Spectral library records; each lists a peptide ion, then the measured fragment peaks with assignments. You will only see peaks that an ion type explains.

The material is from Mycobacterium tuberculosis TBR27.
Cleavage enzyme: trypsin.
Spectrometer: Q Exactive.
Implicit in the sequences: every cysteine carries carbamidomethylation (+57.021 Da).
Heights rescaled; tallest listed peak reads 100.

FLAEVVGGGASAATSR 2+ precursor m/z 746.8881
120.08 18 imm. F
175.12 9 y1+
201.09 20 AE internal
201.12 9 EV-CO internal
229.12 10 EV internal
233.16 32 a2+
261.16 30 b2+
300.16 21 AEV internal
314.17 10 LAE internal
332.20 17 b3+
461.24 17 b4+
560.31 7 b5+
592.31 9 y6+
720.36 10 y8+
777.39 24 y9+
834.41 100 y10+
933.48 66 y11+
1032.54 20 y12+
1161.59 8 y13+
1162.58 8 y13+ iso1
1232.62 9 y14+
1233.62 10 y14+ iso1
Estimated probability: 99%

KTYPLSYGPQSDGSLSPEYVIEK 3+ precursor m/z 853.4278
129.10 19 y1-H2O+
136.08 17 imm. Y
147.11 10 y1+
226.12 22 PQ internal
227.10 18 PE internal
258.14 13 y2-H2O+
276.16 14 y2+
283.14 11 GPQ internal
298.18 11 PLS internal
375.20 12 b3-H2O+
389.24 28 y3+
390.17 25 PEY internal
393.21 22 b3+
428.18 11 PQSD internal
439.24 40 y7++
461.24 14 YPLS internal
485.20 10 PQSDG internal
488.31 18 y4+
489.23 19 PEYV internal
603.35 15 b5+
651.37 20 y5+
690.38 13 b6+
780.42 12 y6+
835.43 9 b7-H2O+
877.47 100 y7+
910.46 21 b8+
964.50 82 y8+
1077.58 27 y9+
1135.59 12 b10+
1164.62 11 y10+
1221.64 14 y11+
1222.64 16 y11+ iso1
1423.71 10 y13+
Estimated probability: 99%

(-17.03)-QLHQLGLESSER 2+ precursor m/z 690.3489
158.09 3 y1-NH3+
175.12 22 y1+
266.12 16 HQ internal
334.19 27 a3+
344.17 4 b3-H2O+
362.18 74 b3+
379.21 36 LHQ internal
391.19 4 y3+
462.25 14 a4+
478.23 27 y4+
490.24 87 b4+
575.33 9 a5+
578.29 19 y10++
603.33 20 b5+
607.27 20 y5+
660.35 13 b6+
681.34 5 parent-H2O++
681.84 25 parent-NH3++
720.35 13 y6+
777.37 100 y7+
890.46 73 y8+
1000.50 7 y9-H2O+
1001.49 18 y9-NH3+
1018.51 44 y9+
Estimated probability: 99%

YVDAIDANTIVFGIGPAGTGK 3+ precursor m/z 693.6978
120.08 65 imm. F
129.10 15 y1-H2O+
136.08 58 imm. Y
204.13 22 y2+
226.12 15 GPA internal
235.14 57 a2+
263.14 24 b2+
305.18 16 y3+
362.20 21 y4+
378.17 16 b3+
449.21 8 b4+
530.29 51 y6+
569.30 15 y7-H2O+
587.31 100 y7+
700.40 20 y8+
757.42 54 y9+
904.49 40 y10+
963.44 13 b9+
1003.55 34 y11+
1004.57 13 y11+ iso1
Estimated probability: 99%

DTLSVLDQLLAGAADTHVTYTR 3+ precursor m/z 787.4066
175.12 18 y1+
189.09 31 a2+
199.07 30 b2-H2O+
201.12 20 LS internal
217.08 60 b2+
242.15 13 QL internal
244.09 42 DQ internal
312.16 60 b3-H2O+
330.16 23 b3+
357.18 87 LDQ internal
399.19 87 b4-H2O+
417.20 21 b4+
439.23 19 y3+
470.26 36 LDQL internal
498.25 32 b5-H2O+
540.28 47 y4+
596.29 26 y11++
631.81 27 y12++
639.35 32 y5+
688.35 22 y13++
776.40 20 y6+
877.45 46 y7+
992.48 32 y8+
1063.52 43 y9+
1134.55 23 y10+
1135.54 14 y10+ iso1
1191.57 100 y11+
1262.61 91 y12+
1375.69 32 y13+
1376.70 36 y13+ iso1
1377.68 13 y13+ iso2
Estimated probability: 99%